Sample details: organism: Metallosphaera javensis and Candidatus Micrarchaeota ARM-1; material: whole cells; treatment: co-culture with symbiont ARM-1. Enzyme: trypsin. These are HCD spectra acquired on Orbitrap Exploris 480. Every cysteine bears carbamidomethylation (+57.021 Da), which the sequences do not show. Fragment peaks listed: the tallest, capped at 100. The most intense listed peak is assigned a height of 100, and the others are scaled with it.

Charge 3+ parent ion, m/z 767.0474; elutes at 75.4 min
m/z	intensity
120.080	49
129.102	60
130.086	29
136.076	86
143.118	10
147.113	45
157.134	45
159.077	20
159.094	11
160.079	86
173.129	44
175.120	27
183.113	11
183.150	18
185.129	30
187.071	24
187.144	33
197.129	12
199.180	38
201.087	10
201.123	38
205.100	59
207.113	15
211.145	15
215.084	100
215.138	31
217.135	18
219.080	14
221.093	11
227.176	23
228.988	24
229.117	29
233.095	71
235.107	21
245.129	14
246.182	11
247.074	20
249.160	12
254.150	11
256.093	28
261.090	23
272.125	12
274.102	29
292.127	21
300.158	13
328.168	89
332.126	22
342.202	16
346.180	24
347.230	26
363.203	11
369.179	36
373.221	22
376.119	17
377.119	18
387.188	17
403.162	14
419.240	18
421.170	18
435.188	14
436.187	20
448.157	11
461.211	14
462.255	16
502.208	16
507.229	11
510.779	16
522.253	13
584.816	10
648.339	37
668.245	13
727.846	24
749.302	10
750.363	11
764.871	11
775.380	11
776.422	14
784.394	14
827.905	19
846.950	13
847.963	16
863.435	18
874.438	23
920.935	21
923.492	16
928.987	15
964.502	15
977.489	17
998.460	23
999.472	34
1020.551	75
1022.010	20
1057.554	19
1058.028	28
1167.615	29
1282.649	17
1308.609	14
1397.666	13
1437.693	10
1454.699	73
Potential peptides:
1. MTLLDASIGDDFPFKWDTVK - secure, 99%
PTMs: none
Molecular formula: C106H159N23O32S
Theoretical neutral mass: 2298.1242 Da
Mass error: -1.7 ppm
Explained intensity: 47%
Measured neutral mass: 2298.120 Da
Labelled peaks: 147.113 y1; 246.182 y2; 347.230 y3; 462.255 y4; 648.339 y5; 776.422 y6; 923.492 y7; 1020.551 y8; 510.779 y8(2+); 1167.615 y9; 1282.649 y10; 1397.666 y11; 1454.699 y12; 727.846 y12(2+); 784.394 y13(2+); 827.905 y14(2+); 863.435 y15(2+); 920.935 y16(2+); 977.489 y17(2+); 233.095 b2; 346.180 b3; 129.102 y1-H2O; 130.086 y1-NH3; 1437.693 y12-NH3; 775.380 y13-H2O(2+); 215.084 b2-H2O; 328.168 b3-H2O; 999.472 b10-H2O; 205.100 a2; 256.093 internal DAS-H2O; 274.102 internal DAS; 300.158 internal LDA; 342.202 internal LLD; 373.221 internal PFK; 387.188 internal LDAS; 403.162 internal WDT; 120.080 immonium F; 159.094 immonium W